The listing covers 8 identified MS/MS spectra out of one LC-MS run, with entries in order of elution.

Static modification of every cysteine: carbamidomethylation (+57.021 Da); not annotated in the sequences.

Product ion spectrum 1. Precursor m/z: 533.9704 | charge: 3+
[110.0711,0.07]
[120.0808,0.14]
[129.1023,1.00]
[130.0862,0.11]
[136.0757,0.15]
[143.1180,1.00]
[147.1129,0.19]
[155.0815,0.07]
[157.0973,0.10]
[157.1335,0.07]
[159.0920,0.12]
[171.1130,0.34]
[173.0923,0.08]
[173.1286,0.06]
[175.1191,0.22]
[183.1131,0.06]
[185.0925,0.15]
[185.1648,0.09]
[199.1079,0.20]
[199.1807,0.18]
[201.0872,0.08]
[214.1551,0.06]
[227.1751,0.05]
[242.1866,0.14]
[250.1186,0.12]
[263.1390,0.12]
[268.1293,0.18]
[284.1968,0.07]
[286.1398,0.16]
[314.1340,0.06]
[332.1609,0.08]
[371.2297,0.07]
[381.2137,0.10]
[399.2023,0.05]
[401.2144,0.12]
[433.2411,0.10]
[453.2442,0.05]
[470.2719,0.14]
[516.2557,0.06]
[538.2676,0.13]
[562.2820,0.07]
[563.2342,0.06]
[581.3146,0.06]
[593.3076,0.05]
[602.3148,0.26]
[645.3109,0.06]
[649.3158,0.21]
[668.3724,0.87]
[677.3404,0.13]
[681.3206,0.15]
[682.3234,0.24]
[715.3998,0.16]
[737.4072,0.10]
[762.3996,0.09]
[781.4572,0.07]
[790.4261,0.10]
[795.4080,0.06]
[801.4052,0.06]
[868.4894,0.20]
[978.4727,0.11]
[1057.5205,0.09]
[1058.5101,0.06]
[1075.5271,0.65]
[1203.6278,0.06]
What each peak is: 147.1129 [y1]; 433.2411 [y4]; 562.2820 [y5]; 649.3158 [y6]; 762.3996 [y7]; 978.4727 [y9]; 1075.5271 [y10]; 538.2676 [y10++]; 1203.6278 [y11]; 602.3148 [y11++]; 715.3998 [y13++]; 171.1130 [b2]; 284.1968 [b3]; 129.1023 [y1-H2O]; 130.0862 [y1-NH3]; 1057.5205 [y10-H2O]; 1058.5101 [y10-NH3]; 593.3076 [y11-H2O++]; 143.1180 [a2]; 314.1340 [int(PSE)]
Assignment: AVIIKPSELSENTAK
Reliability: confident, 99%
Mods: none | Calculated monoisotopic mass: 1598.8879 Da | Observed mass: 1598.889 Da

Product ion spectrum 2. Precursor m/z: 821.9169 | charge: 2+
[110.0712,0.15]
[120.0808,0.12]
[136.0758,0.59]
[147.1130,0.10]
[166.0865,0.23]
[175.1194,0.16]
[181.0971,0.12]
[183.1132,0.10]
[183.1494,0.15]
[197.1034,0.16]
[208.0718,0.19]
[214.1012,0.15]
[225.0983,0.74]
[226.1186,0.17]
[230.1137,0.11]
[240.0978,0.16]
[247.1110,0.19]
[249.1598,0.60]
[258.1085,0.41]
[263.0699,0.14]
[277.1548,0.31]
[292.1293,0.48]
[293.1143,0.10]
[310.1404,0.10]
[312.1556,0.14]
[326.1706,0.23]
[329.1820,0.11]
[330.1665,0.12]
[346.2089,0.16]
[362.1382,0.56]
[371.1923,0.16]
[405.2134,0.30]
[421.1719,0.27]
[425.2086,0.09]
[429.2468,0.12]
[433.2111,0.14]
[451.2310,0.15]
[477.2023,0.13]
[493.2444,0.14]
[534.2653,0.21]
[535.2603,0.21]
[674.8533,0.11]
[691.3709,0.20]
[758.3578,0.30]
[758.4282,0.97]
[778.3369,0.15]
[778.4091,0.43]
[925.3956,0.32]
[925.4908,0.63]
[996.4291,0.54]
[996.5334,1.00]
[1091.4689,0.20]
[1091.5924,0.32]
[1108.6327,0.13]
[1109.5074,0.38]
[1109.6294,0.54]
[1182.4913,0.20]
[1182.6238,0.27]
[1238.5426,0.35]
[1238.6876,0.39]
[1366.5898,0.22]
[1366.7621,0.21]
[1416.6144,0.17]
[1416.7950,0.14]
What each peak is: 310.1404 [y2]; 277.1548 [b2]; 405.2134 [b3]; 292.1293 [y2-H2O]; 293.1143 [y2-NH3]; 421.1719 [y3-NH3]; 249.1598 [a2]; 120.0808 [F immonium]; 136.0758 [Y immonium]
Assignment: IYQELAFSRPQQY
Reliability: fairly confident, 90%
Mods: none | Calculated monoisotopic mass: 1641.8151 Da | Observed mass: 1641.819 Da

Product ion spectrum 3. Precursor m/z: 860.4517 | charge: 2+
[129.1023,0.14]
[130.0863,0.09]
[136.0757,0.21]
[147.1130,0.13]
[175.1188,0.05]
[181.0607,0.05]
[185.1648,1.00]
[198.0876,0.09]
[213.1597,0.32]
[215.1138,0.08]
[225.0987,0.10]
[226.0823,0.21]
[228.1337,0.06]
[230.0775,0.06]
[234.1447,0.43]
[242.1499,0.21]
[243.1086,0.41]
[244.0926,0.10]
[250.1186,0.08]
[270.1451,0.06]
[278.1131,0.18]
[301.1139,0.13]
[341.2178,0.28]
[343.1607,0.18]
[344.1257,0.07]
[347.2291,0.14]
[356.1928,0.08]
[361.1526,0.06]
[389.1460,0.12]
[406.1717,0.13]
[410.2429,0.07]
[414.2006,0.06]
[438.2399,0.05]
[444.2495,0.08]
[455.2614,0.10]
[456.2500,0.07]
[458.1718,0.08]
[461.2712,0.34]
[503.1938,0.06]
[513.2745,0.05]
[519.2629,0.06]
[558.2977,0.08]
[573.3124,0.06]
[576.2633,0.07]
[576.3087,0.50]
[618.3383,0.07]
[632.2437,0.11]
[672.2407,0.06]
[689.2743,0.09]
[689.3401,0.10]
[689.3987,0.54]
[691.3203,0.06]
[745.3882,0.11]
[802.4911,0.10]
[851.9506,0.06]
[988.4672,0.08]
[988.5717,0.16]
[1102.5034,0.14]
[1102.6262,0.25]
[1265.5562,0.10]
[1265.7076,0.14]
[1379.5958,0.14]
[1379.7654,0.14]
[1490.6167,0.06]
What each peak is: 147.1130 [y1]; 234.1447 [y2]; 347.2291 [y3]; 461.2712 [y4]; 213.1597 [b2]; 341.2178 [b3]; 455.2614 [b4]; 129.1023 [y1-H2O]; 130.0863 [y1-NH3]; 444.2495 [y4-NH3]; 185.1648 [a2]; 215.1138 [int(QN-CO)]; 226.0823 [int(NE-H2O)]; 228.1337 [int(NL)]; 230.0775 [int(DN)]; 242.1499 [int(IQ)]; 243.1086 [int(QN)]; 244.0926 [int(NE)]; 250.1186 [int(NY-CO)]; 278.1131 [int(NY)]; 301.1139 [int(NEG)]; 343.1607 [int(IDN)]; 356.1928 [int(IQN)]; 406.1717 [int(QNY)]; 414.2006 [int(NEGI)]; 136.0757 [Y immonium]
Assignment: VIQNYNEGIIDNLSK
Reliability: confident, 99%
Mods: none | Calculated monoisotopic mass: 1718.8839 Da | Observed mass: 1718.889 Da

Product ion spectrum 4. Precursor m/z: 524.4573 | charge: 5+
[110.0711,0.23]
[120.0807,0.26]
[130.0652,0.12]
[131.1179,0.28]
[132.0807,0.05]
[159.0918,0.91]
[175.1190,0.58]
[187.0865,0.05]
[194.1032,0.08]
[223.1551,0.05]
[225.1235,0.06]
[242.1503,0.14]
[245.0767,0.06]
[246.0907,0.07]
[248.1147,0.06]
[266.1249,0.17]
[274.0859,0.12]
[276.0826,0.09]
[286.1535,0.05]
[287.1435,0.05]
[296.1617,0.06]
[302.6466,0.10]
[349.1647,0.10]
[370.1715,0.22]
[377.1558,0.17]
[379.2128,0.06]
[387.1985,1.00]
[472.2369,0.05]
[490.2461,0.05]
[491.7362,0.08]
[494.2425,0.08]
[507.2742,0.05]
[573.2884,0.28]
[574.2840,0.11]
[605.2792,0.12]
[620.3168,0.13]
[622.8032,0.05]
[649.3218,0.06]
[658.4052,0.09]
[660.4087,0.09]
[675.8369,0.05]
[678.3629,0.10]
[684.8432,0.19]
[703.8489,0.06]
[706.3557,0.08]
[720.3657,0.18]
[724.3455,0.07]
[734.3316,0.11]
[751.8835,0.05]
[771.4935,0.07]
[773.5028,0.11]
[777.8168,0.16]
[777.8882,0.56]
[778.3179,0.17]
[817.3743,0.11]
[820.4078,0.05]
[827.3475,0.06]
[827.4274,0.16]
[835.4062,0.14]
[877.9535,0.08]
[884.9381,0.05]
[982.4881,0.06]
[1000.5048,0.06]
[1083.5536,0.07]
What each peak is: 175.1190 [y1]; 387.1985 [y3]; 194.1032 [y3++]; 287.1435 [y4++]; 242.1503 [b2]; 507.2742 [b5]; 370.1715 [y3-NH3]; 225.1235 [b2-NH3]; 490.2461 [b5-NH3]; 245.0767 [int(DE)]; 266.1249 [int(GAH)]; 286.1535 [int(VW)]; 379.2128 [int(GAHL)]; 110.0711 [H immonium]; 120.0807 [F immonium]; 159.0918 [W immonium]
Assignment: LQGAHLDETVWERPHEFWPDR
Reliability: fairly confident, 90%
Mods: none | Calculated monoisotopic mass: 2617.2462 Da | Observed mass: 2617.250 Da

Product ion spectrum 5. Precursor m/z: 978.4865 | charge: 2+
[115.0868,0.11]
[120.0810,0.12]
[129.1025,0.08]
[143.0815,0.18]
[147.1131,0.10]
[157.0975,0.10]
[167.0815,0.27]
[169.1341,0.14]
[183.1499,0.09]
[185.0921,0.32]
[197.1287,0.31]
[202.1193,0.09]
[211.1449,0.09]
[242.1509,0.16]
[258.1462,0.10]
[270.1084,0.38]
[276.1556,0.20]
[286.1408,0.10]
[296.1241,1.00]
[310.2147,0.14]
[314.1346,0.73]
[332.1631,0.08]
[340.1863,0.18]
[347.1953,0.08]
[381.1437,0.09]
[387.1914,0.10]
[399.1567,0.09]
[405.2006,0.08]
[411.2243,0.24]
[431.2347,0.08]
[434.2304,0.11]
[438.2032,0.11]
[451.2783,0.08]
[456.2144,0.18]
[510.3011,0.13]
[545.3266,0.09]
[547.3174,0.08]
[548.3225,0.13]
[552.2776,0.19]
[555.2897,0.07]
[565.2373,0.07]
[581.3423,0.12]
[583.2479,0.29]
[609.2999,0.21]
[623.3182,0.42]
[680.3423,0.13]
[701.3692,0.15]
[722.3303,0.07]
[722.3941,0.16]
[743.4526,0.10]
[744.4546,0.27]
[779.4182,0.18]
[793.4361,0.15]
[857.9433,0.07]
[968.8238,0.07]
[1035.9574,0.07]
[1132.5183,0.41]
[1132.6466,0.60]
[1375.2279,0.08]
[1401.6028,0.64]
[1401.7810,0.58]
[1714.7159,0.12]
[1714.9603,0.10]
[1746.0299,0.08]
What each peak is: 147.1131 [y1]; 276.1556 [y2]; 405.2006 [y3]; 143.0815 [b2]; 242.1509 [b3]; 129.1025 [y1-H2O]; 258.1462 [y2-H2O]; 387.1914 [y3-H2O]; 115.0868 [a2]; 120.0810 [F immonium]
Assignment: AAVPSEPGDPLEAVAFEEK
Reliability: fairly confident, 90%
Mods: none | Calculated monoisotopic mass: 1954.9524 Da | Observed mass: 1954.958 Da

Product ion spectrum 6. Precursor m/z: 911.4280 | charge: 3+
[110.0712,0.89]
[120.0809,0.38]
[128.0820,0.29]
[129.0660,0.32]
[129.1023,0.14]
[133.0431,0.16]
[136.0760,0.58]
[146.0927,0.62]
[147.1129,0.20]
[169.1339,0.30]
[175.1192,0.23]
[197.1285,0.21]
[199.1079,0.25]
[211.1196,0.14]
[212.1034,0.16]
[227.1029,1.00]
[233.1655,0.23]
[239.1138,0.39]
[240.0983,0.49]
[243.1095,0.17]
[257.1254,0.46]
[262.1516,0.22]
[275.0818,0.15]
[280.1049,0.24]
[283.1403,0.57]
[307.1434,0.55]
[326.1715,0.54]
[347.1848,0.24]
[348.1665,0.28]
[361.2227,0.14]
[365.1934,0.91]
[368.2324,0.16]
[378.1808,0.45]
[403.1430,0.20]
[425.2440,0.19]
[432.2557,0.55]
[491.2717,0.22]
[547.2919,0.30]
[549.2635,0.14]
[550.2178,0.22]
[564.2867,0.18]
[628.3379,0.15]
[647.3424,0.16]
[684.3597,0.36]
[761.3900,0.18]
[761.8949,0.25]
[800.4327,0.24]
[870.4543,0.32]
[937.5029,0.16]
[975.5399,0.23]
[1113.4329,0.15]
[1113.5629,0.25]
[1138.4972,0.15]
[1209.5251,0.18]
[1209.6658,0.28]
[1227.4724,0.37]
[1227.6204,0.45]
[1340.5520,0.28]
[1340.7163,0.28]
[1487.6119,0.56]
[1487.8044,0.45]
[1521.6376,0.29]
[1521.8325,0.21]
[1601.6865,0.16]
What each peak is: 175.1192 [y1]; 262.1516 [y2]; 361.2227 [y3]; 432.2557 [y4]; 547.2919 [y5]; 257.1254 [b2]; 1209.5251 [y10-H2O]; 239.1138 [b2-H2O]; 240.0983 [b2-NH3]; 564.2867 [b5-H2O]; 326.1715 [int(PEV)]; 403.1430 [int(CNQ)]; 110.0712 [H immonium]; 120.0809 [F immonium]; 133.0431 [C(cam) immonium]
Assignment: QQPEVFCNQIFINNEWHDAVSR isolated at M+1
Reliability: fairly confident, 85%
Mods: only the fixed ones | Calculated monoisotopic mass: 2730.2609 Da | Observed mass: 2731.262 Da (M+1 peak)

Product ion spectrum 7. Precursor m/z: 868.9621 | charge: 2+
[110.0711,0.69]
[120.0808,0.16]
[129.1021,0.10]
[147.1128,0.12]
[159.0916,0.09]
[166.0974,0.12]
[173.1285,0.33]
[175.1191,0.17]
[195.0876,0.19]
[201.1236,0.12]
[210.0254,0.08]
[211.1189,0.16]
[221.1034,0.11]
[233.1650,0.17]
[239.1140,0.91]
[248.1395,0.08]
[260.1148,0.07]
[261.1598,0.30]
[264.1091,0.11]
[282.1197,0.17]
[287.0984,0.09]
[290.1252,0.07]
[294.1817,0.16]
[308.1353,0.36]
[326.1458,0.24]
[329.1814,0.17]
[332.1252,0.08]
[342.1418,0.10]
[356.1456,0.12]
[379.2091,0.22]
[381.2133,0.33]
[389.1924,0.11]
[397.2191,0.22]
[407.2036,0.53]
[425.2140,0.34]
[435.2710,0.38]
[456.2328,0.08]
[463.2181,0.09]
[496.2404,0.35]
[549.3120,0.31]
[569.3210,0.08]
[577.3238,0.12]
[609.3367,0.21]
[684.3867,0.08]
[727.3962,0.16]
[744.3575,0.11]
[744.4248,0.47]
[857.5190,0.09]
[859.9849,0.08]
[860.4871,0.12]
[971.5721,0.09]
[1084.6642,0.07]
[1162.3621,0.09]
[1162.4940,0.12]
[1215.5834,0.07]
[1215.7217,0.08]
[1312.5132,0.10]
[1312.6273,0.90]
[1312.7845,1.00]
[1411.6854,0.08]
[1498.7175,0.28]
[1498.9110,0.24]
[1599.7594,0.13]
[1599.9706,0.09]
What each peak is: 175.1191 [y1]; 435.2710 [y3]; 239.1140 [b2]; 326.1458 [b3]; 425.2140 [b4]; 221.1034 [b2-H2O]; 308.1353 [b3-H2O]; 407.2036 [b4-H2O]; 211.1189 [a2]; 397.2191 [a4]; 110.0711 [H immonium]; 120.0808 [F immonium]
Assignment: HTSVPMLNLPPDLFR
Reliability: fairly confident, 90%
Mods: none | Calculated monoisotopic mass: 1735.9080 Da | Observed mass: 1735.910 Da

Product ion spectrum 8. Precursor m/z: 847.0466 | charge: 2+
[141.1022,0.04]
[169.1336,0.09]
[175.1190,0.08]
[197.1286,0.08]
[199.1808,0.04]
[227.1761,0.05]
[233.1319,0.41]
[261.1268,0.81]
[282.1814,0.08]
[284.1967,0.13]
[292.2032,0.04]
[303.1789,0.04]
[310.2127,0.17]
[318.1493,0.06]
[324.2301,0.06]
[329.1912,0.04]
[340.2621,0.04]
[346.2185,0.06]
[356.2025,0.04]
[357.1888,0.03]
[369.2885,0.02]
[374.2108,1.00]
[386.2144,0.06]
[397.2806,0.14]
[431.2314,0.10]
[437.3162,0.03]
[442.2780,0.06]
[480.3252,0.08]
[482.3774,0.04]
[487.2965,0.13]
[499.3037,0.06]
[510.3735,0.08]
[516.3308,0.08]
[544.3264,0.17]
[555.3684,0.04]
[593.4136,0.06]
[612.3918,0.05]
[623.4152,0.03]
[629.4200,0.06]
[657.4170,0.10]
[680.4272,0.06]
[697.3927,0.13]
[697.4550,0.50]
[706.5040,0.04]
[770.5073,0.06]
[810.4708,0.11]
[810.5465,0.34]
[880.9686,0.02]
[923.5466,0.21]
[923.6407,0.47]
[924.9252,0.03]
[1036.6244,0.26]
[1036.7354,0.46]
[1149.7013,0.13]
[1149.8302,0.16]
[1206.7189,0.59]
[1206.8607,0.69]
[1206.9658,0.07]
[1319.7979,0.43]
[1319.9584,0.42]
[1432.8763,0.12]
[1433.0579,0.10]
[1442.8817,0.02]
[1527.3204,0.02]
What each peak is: 175.1190 [y1]; 303.1789 [y3]; 261.1268 [b2]; 374.2108 [b3]; 487.2965 [b4]; 357.1888 [y4-NH3]; 197.1286 [b2-CH4SO]; 310.2127 [b3-CH4SO]; 356.2025 [b3-H2O]; 233.1319 [a2]; 346.2185 [a3]; 284.1967 [int(LLG)]; 324.2301 [int(LLP)]; 340.2621 [int(LLL)]; 397.2806 [int(LLLG)]; 437.3162 [int(LLLP)]
Assignment: M(+15.99)LLLGLLLLPLLAGAR
Reliability: fairly confident, 90%
Mods: oxidation on M1 | Calculated monoisotopic mass: 1692.0736 Da | Observed mass: 1692.079 Da

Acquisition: The sample was sourced from Homo sapiens. Experimental condition: clinical group: histologically normal; time: adult; material: adrenal gland; extract: SDS-PAGE gel protein fractionation; method: gel fractionation, LTQ Orbitrap Elite; fraction: 14. Fragmentation = HCD.